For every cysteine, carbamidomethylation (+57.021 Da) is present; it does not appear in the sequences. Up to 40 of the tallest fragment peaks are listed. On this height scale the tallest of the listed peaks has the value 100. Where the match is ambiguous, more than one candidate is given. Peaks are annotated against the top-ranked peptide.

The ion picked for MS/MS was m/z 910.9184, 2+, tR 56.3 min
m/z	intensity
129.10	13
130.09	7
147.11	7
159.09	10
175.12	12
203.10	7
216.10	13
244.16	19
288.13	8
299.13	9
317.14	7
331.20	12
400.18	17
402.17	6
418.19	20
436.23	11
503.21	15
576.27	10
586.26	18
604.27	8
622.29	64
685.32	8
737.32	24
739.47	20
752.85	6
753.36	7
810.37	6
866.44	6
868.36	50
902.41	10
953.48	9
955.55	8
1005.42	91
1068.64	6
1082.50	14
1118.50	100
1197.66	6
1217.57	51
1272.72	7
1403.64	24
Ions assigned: 175.12 = y1, 436.23 = y3, 622.29 = y5, 737.32 = y6, 868.36 = y7, 1005.42 = y8, 503.21 = y8^2+, 1118.50 = y9, 1217.57 = y10, 1403.64 = y11, 752.85 = y12^2+, 203.10 = b2, 317.14 = b3, 418.19 = b4, 604.27 = b5, 953.48 = b8, 299.13 = b3-H2O, 400.18 = b4-H2O, 586.26 = b5-H2O, 685.32 = b6-H2O, 576.27 = a5, 902.41 = parent-NH3^2+, 216.10 = internal-TN, 288.13 = internal-TW, 402.17 = internal-NTW, 159.09 = imm(W), 753.36 = y12^2+ isotope
Best candidate: TTNTWVLHMDGENFR 99%
Modifications: none
Elemental formula: C79H117N23O25S
Theoretical neutral mass: 1819.8312 Da
Bond coverage: 11 of 14
Protein match: Fas apoptotic inhibitory molecule 1 (FAIM, Q9NVQ4)
Protein's organism: Homo sapiens
Precursor neutral mass: 1819.822 Da
Residues the ladder does not order: G11-E12, N13-F14

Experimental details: The sample material stems from Homo sapiens. Experimental condition: run type: fraction series; strain: HEK293; material: cells; dose: 1 mg peptide; fraction: 03. The peptides come from proteins digested with trypsin. Fragmentation was done with HCD.